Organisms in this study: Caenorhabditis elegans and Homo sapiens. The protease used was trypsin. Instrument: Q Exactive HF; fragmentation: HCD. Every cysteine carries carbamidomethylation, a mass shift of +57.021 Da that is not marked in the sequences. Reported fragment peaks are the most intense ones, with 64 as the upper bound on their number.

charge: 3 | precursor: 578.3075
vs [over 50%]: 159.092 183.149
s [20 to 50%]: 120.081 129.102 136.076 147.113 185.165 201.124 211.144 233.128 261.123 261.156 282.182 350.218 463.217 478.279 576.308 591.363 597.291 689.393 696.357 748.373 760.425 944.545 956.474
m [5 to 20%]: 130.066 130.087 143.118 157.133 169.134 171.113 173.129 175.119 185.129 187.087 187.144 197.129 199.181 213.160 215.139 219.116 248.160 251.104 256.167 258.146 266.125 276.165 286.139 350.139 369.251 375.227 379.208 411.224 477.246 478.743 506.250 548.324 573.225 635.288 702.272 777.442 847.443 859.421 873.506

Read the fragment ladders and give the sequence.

Precursor at m/z 578.3075 and 3+, hence neutral mass 1731.901 Da.

Stepping through the y ions from the C-terminus, beginning from water plus a proton (19.018):
y1 147.113: +128.095 = K
y2 248.160: +101.047 = T
y3 411.224: +163.064 = Y
y 597.291: +186.067 = a gap (could be W, or A + D, or E + G, in either order)
y 696.357: +99.066 = V
y 859.421: +163.064 = Y
y 956.474: +97.053 = P
The last y ion falls 776.43 short of MH+, which corresponds to a gap that this step does not resolve

b ions read from the N-terminal end; the starting point is a proton (1.007):
b2 213.160: +212.153 = a gap (could be L/I + V, in either order)
b3 350.218: +137.058 = H
b4 478.279: +128.061 = Q
b5 591.363: +113.084 = L/I
b6 777.442: +186.079 = W

Reading, N- to C-terminus: [gap 212.153]HQLWPYV[gap 186.067]YTK (unresolved stretches are given as masses). I and L are not distinguished.

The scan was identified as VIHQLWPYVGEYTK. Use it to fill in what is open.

212.153: VI, 212.152 by calculation
186.067: GE, 186.064 by calculation
Total: 1731.898 Da calculated, 1731.901 Da from the precursor.

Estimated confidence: 99%
Annotated peaks: y1-H2O at 129.102, y1-NH3 at 130.087, imm Y at 136.076, y1 at 147.113, imm W at 159.092, a2 at 185.165, b2 at 213.160, y2 at 248.160, int VGE at 286.139, b3 at 350.218, int IHQ at 379.208, y3 at 411.224, b4 at 478.279, y8++ at 478.743, b5 at 591.363, y5 at 597.291, y6 at 696.357, b6 at 777.442, y7 at 859.421, y8 at 956.474
Another precursor seems to contribute: LPEHVIPVVIEETEK (3+), giving b2 at 211.144, b4 at 477.246, y4 at 506.250, y5 at 635.288, y6 at 748.373, y7 at 847.443